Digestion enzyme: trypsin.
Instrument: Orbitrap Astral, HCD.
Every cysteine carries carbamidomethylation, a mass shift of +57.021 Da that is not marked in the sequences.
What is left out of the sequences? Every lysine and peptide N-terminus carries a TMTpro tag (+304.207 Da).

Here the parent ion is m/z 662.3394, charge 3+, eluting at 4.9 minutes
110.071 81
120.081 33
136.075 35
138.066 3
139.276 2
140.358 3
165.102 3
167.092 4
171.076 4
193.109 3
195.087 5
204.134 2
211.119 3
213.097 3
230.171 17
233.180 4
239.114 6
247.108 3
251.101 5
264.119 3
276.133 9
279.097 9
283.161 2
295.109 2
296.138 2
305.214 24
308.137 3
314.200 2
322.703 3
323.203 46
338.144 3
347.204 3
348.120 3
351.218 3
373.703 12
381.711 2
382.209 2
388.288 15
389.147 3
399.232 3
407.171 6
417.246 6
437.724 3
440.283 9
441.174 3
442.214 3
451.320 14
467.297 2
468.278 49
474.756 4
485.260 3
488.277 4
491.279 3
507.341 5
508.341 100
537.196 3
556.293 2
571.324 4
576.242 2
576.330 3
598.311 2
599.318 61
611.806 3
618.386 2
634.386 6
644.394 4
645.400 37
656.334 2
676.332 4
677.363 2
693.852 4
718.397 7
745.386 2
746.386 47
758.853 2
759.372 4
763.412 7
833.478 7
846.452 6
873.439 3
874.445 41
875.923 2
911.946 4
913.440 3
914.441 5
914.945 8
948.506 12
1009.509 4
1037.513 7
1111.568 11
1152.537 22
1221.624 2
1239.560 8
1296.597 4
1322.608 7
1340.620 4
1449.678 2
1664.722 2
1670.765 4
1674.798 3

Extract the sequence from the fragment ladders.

The uncharged mass of the precursor at m/z 662.3394 (3+) is 1983.996 Da.

The y ladder begins at 19.018 (water plus a proton) and is read from the C-terminus:
y1 451.320: +432.302 = K(+304.21)
y2 508.341: +57.021 = G
y3 645.400: +137.059 = H
y5 833.478: +188.078 = a gap consistent with G + M, or S + T
y6 948.506: +115.028 = D
y7 1111.568: +163.062 = Y
The gap from the last y ion to the whole peptide (MH+) is 873.44, which corresponds to a gap (residues unknown)

Take a proton (1.007) as the start and read the b series from the N-terminus:
b1 468.278: +467.271 = Y with the terminal +304.21
b2 599.318: +131.040 = M
b3 746.386: +147.068 = F
b4 874.445: +128.059 = Q
b5 1037.513: +163.068 = Y
b6 1152.537: +115.024 = D
b7 1239.560: +87.023 = S
b8 1340.620: +101.060 = T
MH+ less water exceeds the last b ion by 626.37, corresponding to a gap (residues unknown)

This spectrum was matched to YMFQYDSTHGK, which has a computed mass of 1984.001 Da.

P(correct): 99%
Interpreted peaks:
451.32,y1
508.34,y2
645.40,y3
323.20,y3^2
833.48,y5
417.25,y5^2
948.51,y6
474.76,y6^2
1111.57,y7
556.29,y7^2
693.85,y9^2
759.37,y10^2
468.28,b1
599.32,b2
746.39,b3
874.45,b4
1037.51,b5
1152.54,b6
1239.56,b7
1340.62,b8
1221.62,y8-H2O
611.81,y8-NH3^2
1322.61,b8-H2O
758.85,b10-H2O^2
440.28,a1
571.32,a2
718.40,a3
846.45,a4
1009.51,a5
656.33,precursor-H2O^3
167.09,internal-HG-CO
195.09,internal-HG
211.12,internal-TH-CO
239.11,internal-TH
251.10,internal-YD-CO
276.13,internal-FQ
279.10,internal-YD
296.14,internal-THG
441.17,internal-DSTH
110.07,imm. H
120.08,imm. F
136.08,imm. Y
305.21,cleaved tag